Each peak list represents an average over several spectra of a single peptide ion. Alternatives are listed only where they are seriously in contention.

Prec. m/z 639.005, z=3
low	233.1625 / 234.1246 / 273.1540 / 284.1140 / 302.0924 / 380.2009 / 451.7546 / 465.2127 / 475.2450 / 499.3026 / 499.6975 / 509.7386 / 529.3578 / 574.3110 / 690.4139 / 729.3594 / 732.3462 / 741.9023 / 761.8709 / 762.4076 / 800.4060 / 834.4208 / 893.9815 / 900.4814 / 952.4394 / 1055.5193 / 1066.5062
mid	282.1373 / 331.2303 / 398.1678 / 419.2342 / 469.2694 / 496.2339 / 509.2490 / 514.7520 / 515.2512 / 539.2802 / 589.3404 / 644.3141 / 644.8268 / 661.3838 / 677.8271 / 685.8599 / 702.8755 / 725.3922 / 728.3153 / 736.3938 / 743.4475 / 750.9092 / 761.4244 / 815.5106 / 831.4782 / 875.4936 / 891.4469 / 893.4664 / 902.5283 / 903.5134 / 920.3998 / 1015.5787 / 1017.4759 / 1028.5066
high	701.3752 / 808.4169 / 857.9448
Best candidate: EAVDVLFLHGASDMVIAK (confident, 99%)
Mods: none
Formula: C86H139N21O26S
Theoretical neutral mass: 1913.9921 Da
Bonds covered: 11 of 17
Order taken from the database: F7-L8, A11-D13, M14-V15, I16-K18
Peak labels:
y15++	808.42
y16++	857.94
y13++	701.38
y12++	644.83
y14++	750.91
y15+++	539.28
y10++	514.75
y17++	893.47
y10	1028.51
b3-H2O	282.14
y9	891.45
b5-H2O	496.23
b13++	677.83
y3	331.23
y14-H2O++	741.90
y8	834.42
internal DVLF	475.25
y17++ 13C	893.98

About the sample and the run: Sampled organism(s): Zea mays. Which fragmentation method? CID.